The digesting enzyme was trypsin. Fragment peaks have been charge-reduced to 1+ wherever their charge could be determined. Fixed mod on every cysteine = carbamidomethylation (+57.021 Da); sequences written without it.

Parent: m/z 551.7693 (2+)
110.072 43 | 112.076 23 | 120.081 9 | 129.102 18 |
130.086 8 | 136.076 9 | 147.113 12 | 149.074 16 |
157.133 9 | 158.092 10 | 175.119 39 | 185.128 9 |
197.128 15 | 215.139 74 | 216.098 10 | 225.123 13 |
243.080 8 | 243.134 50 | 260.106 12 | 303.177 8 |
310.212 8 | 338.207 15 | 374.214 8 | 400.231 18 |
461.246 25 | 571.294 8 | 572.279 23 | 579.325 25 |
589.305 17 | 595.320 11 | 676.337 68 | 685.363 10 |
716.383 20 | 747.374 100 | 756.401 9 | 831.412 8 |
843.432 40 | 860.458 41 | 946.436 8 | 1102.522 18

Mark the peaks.
y1 = 175.12; y3 = 400.23; y5 = 572.28; y6 = 685.36; y7 = 756.40; y8 = 843.43; b2 = 260.11; y1-NH3 = 158.09; b2-NH3 = 243.08

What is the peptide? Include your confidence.
MQSALGDQPR, confident, 99%